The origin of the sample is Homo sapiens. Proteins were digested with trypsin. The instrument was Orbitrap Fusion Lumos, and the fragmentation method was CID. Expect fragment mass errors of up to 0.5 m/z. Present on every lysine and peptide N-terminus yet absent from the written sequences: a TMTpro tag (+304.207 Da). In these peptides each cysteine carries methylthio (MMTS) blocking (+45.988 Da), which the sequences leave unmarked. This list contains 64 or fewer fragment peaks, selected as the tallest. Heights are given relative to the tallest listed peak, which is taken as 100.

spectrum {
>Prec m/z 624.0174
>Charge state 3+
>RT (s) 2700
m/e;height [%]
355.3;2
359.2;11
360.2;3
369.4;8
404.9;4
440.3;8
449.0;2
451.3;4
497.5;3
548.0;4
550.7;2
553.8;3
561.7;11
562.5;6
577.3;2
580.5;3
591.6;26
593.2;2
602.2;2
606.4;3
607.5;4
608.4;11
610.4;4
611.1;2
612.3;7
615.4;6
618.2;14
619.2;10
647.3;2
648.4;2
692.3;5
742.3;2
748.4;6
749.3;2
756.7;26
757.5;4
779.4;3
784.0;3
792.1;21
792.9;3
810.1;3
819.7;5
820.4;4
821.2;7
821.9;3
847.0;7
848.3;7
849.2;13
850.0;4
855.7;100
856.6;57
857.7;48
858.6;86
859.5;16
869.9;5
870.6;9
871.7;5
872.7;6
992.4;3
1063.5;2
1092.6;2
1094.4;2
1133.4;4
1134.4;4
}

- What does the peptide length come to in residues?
  Residues: 11.

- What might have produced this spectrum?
  KAANEEMEALR (99%)

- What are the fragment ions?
  756.7 = b_8++; 792.1 = b_9++; 618.2 = parent-H2O+++; 561.7 = b_5++; 359.2 = y_3+; 440.3 = b_3++; 369.4 = b_1++; 748.4 = y_6+; 1133.4 = y_10+; 360.2 = y_3+ M+1; 749.3 = y_6+ M+1

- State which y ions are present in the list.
  y3, y6 and y10.

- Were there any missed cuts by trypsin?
  The sequence shows 1: after K1.

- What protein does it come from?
  Disks large homolog 5 (DLG5, Q8TDM6), residues 468 to 478.

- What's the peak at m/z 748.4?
  m/z 748.4 is assigned as y_6+, that is, the last 6 residues (EMEALR), charge 1+.